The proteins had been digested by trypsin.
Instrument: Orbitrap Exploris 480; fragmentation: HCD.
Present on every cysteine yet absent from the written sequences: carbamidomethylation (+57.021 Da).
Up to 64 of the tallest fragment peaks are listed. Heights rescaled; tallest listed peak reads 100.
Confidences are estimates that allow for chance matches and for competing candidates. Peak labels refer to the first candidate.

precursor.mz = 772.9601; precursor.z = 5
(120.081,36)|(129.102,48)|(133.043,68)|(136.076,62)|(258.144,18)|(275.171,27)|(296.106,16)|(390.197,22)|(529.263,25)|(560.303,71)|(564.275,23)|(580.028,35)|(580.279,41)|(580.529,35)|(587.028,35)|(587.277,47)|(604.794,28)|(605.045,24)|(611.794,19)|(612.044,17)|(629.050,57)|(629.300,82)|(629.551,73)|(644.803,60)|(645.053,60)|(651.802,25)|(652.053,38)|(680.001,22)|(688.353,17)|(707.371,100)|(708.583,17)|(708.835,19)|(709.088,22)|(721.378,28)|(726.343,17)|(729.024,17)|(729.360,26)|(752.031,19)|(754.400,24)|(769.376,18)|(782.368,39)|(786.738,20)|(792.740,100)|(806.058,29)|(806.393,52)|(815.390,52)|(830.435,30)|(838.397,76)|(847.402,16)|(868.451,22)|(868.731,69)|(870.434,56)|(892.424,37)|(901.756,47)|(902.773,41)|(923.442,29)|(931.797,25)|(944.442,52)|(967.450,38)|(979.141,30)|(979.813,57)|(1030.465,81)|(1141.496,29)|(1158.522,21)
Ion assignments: y2 +QK at 275.17; y3 +D at 390.20; y5 +GL at 560.30; y6 +F at 707.37; y7 +Y at 870.43; y8 +C at 1030.47; y9 +Q at 1158.52; y10²⁺ +V at 629.30; b8²⁺ at 529.26; b16³⁺ at 680.00; b17³⁺ +F at 729.02; b18³⁺ +C at 782.37; b19³⁺ +V at 815.39; b20³⁺ +C at 868.73; b21³⁺ +V at 901.76; b22³⁺ +Q at 944.44; y1-H2O at 129.10; y2-NH3 at 258.14; y9-NH3 at 1141.50; F immonium at 120.08; C(cam) immonium at 133.04; Y immonium at 136.08; b17³⁺ 13C at 729.36
Call: VCLERQRDAVLM[+15.9949]PCRHFCVCVQCYFGLDQK
Reliability: strong
Precursor mass error: -0.5 ppm | Share of listed intensity explained: 43% | Stretches of unproven order: V1-D8, A9-H16, G26-L27, Q29-K30